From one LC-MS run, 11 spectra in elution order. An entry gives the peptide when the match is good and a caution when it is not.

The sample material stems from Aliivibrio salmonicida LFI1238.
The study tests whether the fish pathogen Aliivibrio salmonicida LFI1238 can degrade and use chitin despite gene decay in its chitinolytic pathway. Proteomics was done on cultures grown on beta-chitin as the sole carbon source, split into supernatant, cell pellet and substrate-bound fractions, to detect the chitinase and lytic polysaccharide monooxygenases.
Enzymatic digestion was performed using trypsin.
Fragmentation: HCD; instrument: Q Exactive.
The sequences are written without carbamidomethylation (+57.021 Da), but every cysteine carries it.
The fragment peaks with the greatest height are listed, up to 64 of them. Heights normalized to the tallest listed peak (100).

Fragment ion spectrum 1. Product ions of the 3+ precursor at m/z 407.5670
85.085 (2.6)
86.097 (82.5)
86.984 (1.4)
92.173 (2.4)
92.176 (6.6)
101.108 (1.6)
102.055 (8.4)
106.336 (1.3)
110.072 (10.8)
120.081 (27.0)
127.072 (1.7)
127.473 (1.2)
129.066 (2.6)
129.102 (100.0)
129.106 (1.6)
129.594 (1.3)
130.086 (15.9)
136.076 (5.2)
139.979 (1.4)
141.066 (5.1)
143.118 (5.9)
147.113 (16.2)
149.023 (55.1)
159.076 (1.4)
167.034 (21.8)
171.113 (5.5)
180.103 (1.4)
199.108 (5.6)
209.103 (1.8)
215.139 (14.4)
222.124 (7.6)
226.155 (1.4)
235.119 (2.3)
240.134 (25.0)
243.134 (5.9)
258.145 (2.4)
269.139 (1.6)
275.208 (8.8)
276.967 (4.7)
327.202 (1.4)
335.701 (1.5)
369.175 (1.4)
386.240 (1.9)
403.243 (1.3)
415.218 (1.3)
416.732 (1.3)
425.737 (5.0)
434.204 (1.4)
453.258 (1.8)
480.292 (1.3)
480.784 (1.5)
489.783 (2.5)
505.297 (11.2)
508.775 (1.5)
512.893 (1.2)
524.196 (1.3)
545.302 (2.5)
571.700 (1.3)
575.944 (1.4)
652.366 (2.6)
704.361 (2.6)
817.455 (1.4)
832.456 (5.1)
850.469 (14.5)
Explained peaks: {"y1": 147.113, "y2": 275.208, "y4": 505.297, "y5": 652.366, "y7": 850.469, "y7++": 425.737, "y8++": 489.783, "b2": 243.134, "y1-H2O": 129.102, "y1-NH3": 130.086, "y2-NH3++": 129.594, "y3-H2O": 386.240, "y7-H2O": 832.456, "y7-H2O++": 416.732, "y8-H2O++": 480.784, "y9-H2O++": 545.302, "a2": 215.139, "internal-PT-CO": 171.113, "internal-PT": 199.108, "internal-KP": 226.155, "internal-EK-H2O": 240.134, "internal-EK": 258.145, "internal-KPT": 327.202, "internal-PTFTEK": 704.361, "imm(L/I)": 86.097, "imm(K)": 101.108, "imm(E)": 102.055, "imm(F)": 120.081}
Candidates, best first:
1) LEKPTFTEKK - very strong

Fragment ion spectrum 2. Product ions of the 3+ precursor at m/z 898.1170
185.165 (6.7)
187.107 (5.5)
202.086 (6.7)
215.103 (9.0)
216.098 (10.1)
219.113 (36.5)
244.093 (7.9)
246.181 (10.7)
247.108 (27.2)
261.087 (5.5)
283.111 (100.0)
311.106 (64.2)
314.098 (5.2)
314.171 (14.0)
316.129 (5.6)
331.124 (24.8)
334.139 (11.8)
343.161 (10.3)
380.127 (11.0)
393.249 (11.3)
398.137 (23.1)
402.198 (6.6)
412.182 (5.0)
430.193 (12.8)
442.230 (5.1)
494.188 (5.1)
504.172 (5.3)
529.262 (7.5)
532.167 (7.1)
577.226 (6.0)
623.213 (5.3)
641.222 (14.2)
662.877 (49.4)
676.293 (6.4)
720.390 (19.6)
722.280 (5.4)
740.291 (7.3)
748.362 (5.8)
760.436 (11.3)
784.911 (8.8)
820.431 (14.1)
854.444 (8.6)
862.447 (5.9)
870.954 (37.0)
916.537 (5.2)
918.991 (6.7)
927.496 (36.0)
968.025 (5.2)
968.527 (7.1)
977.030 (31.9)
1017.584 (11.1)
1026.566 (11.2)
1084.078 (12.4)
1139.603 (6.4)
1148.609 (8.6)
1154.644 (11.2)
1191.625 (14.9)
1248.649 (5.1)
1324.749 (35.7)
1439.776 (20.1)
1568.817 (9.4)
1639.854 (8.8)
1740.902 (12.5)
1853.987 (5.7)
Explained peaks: none made
Candidates, best first: none found

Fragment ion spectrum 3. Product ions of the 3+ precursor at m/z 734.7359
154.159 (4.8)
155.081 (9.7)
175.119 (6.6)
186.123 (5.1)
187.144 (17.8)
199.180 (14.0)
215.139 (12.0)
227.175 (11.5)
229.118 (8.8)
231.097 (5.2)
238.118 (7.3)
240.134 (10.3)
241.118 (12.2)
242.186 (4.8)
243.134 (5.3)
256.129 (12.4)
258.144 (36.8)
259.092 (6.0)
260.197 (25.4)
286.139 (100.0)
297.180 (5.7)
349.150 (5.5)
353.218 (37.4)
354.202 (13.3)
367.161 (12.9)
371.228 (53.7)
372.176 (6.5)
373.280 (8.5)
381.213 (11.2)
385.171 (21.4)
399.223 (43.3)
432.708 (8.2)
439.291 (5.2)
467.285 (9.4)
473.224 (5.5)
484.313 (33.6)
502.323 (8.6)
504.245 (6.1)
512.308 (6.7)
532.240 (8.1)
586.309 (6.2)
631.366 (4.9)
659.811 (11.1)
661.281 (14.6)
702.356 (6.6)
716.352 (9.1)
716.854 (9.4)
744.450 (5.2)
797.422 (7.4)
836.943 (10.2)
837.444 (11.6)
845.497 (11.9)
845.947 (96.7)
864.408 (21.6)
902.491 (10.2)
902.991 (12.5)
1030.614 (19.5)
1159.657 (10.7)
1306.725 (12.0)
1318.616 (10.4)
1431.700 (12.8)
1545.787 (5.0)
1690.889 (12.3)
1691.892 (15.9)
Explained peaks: none made
Candidates, best first: not identified

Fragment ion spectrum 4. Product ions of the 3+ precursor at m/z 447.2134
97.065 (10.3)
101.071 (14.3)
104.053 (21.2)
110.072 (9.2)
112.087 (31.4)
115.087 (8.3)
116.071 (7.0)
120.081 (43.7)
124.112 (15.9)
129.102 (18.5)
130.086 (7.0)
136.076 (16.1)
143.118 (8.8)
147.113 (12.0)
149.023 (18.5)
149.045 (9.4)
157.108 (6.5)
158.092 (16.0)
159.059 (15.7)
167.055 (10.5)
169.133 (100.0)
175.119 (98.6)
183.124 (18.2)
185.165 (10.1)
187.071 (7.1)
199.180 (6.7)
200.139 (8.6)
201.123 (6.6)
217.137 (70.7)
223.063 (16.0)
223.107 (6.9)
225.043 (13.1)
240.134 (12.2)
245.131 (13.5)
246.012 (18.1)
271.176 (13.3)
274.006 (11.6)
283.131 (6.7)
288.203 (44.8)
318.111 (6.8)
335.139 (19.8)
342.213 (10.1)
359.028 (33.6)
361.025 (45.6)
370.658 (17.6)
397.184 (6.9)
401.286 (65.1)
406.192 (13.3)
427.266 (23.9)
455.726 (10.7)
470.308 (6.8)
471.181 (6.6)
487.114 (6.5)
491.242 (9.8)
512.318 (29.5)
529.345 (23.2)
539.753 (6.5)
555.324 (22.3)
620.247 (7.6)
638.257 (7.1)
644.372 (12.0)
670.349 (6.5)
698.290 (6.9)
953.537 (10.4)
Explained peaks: none made
Candidates, best first: no peptide assigned

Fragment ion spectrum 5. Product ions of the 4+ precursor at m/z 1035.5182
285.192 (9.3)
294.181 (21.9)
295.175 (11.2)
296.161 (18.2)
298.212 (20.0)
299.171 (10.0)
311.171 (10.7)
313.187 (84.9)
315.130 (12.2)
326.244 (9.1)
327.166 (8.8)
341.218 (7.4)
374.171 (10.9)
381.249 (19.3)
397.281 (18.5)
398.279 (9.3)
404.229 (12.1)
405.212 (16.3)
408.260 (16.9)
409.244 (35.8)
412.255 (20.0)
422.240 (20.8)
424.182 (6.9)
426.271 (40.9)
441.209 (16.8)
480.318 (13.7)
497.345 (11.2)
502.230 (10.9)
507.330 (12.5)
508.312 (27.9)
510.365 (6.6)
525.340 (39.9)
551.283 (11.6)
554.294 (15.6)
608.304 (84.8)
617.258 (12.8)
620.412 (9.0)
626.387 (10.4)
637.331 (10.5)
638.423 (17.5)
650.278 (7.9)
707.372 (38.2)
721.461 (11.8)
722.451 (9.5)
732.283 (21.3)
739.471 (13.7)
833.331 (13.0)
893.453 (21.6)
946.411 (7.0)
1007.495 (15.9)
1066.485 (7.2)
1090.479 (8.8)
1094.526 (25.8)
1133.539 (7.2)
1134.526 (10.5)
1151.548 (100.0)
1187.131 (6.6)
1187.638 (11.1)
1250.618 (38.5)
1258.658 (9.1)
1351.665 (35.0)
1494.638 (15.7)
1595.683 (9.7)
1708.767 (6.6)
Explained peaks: none made
Candidates, best first: none found

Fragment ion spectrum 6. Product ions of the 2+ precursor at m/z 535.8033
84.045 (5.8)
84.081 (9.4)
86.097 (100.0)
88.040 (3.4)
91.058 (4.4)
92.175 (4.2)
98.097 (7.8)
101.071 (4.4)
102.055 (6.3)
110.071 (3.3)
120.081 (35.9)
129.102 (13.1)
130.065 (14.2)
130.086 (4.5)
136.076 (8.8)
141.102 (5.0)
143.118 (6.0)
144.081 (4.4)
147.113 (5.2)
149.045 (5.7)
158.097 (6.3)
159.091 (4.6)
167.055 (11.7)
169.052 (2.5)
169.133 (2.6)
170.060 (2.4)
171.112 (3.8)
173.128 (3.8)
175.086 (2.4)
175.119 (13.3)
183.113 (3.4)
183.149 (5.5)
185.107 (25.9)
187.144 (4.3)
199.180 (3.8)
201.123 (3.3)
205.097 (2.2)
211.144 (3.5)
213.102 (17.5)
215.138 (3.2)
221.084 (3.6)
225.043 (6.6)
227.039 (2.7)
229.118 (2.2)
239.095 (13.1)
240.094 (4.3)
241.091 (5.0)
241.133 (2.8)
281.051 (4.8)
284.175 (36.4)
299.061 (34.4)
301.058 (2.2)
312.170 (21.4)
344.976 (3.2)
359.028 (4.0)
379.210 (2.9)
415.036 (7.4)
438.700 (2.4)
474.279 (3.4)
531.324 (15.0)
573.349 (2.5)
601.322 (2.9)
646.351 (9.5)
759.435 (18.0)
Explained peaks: none made
Candidates, best first: unidentified

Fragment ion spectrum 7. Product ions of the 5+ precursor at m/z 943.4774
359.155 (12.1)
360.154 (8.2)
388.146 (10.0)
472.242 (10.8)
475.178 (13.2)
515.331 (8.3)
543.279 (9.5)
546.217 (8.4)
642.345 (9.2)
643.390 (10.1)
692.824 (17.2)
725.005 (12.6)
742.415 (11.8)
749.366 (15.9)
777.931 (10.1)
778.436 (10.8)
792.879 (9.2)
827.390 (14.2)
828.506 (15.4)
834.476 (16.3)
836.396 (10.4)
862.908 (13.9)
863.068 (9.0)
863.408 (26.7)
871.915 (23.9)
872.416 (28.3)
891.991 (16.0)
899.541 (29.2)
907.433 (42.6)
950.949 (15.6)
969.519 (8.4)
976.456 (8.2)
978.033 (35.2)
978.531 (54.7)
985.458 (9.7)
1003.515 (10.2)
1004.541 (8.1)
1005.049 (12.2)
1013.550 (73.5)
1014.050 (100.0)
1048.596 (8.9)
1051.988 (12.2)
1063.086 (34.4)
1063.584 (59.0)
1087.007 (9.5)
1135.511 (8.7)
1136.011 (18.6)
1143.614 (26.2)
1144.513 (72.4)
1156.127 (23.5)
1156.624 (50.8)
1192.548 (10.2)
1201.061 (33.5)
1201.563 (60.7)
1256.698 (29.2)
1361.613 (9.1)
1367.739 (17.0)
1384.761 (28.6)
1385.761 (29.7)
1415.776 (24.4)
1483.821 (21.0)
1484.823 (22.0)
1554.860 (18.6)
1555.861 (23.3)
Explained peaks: none made
Candidates, best first: no reliable match

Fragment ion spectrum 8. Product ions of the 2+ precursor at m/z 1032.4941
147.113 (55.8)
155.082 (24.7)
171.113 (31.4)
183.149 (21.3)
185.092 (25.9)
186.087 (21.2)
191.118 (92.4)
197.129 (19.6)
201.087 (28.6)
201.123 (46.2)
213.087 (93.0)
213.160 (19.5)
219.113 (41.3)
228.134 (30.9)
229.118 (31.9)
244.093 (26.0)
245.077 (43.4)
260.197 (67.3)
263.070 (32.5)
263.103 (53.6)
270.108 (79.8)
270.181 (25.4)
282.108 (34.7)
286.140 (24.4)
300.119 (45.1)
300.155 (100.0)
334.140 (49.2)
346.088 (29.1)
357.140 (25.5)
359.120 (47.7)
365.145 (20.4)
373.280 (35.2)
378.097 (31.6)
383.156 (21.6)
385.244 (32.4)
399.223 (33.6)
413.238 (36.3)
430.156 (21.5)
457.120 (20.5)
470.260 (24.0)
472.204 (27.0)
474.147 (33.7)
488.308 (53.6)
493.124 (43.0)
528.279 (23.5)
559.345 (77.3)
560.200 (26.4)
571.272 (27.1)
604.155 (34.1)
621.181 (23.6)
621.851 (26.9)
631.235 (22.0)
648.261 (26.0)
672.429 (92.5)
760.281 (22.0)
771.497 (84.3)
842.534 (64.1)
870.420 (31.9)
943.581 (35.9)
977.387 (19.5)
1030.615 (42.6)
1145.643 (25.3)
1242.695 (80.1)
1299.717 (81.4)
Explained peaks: none made
Candidates, best first: unidentified
A peptide near this m/z would explain some peaks: AFDENAEAEIKNVADVQDDDM(ox)IFDLGPDSTAVLADIIK/4 at m/z 1031.74, with y1 147.113, b2 219.113, y2 260.197, b3 334.140, y3 373.280, y4 488.308, y5 559.345, b6 648.261, y6 672.429, y7 771.497, y8 842.534, y9 943.581, b9 977.387, y10 1030.615, y11 1145.643, y12 1242.695, y13 1299.717

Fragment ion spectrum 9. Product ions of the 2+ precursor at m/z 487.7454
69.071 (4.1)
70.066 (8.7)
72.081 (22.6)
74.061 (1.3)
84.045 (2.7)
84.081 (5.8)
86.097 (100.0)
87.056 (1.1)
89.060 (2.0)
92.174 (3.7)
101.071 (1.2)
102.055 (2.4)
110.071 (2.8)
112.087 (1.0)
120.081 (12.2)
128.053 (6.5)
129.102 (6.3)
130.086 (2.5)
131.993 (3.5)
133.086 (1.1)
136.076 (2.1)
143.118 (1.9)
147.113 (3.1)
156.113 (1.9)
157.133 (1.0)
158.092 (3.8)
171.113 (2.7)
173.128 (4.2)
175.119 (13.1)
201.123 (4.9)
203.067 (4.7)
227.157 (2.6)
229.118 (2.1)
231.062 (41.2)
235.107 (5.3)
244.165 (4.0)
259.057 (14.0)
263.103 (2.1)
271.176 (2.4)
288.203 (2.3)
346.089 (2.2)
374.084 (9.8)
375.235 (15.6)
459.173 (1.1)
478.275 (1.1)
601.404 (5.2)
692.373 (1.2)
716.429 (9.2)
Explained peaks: none made
Candidates, best first: no peptide assigned

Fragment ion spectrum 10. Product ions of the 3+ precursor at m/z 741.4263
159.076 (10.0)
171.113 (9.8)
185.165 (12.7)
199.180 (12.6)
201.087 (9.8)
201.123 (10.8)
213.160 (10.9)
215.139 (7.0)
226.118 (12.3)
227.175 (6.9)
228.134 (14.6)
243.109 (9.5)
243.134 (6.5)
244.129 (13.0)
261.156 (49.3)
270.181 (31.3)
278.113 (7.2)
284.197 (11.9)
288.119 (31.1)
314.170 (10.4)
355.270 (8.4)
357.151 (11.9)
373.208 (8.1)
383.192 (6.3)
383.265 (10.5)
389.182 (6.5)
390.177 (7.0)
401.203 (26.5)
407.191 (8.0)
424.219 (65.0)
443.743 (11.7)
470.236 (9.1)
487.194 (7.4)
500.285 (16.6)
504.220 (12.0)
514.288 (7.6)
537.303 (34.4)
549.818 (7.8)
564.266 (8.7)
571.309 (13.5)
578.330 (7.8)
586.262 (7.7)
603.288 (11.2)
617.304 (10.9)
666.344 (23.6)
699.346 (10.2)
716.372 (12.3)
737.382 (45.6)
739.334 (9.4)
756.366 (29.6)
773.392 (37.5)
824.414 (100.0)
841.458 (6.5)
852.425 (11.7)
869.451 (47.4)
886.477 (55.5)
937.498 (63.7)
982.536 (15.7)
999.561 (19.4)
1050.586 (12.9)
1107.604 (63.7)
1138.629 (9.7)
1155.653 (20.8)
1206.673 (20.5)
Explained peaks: none made
Candidates, best first: not identified

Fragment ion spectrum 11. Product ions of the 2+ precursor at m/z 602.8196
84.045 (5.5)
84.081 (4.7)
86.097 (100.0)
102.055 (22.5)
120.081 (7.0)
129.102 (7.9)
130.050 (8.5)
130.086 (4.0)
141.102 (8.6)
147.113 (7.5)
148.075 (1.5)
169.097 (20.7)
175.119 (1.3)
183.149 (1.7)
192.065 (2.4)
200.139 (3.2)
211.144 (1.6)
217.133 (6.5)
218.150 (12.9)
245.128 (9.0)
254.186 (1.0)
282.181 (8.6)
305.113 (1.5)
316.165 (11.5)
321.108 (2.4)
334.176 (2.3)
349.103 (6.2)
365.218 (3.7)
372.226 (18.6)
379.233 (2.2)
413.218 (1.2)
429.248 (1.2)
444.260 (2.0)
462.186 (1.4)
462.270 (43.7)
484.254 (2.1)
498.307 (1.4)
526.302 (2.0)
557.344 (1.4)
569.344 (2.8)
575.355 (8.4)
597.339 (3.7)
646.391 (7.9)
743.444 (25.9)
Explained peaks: none made
Candidates, best first: none found